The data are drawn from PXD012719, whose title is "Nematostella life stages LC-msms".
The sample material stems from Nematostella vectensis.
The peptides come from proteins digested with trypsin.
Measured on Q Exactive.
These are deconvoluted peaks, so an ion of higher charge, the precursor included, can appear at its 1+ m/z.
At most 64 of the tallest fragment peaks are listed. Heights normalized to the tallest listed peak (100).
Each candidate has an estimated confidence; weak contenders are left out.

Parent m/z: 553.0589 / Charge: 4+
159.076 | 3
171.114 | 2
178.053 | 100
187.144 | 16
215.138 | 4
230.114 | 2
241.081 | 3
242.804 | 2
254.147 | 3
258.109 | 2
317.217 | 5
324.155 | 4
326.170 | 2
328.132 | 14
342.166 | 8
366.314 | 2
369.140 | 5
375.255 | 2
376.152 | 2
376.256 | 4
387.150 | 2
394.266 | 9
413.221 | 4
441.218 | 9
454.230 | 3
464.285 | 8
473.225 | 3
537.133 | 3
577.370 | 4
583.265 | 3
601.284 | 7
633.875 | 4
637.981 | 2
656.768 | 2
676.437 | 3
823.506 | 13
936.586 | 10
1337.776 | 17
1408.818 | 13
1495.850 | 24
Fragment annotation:
- y3 +GLK, 317.217
- y4 +F, 464.285
- y5 +L, 577.370
- y6 +V, 676.437
- y7 +F, 823.506
- y8 +L, 936.586
- y11^2+ +SDK, 633.875
- y12 +A, 1337.776
- y13 +A, 1408.818
- y14 +S, 1495.850
- b2 +TL, 215.138
- b4 +EE, 473.225
- b5 +Q, 601.284
- b3-H2O, 326.170
- b5-H2O, 583.265
- a2, 187.144
- internal-SA, 159.076
- internal-GL, 171.114
- internal-SAA, 230.114
- internal-EQ, 258.109
- internal-EEQ-H2O, 369.140
- internal-EEQ, 387.150
Best hit: TLEEQISAASDKLFVLFGLK, 99%
Mods: none
Elemental formula: C102H165N23O31
Monoisotopic mass: 2208.2042 Da
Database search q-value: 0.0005
Source protein: Transaldolase (NEMVEDRAFT_v1g177058, A7RF51)
Species: Nematostella vectensis
Observed mass: 2208.206 Da
Residues the ladder does not order: T1-L2, S10-K12, G18-K20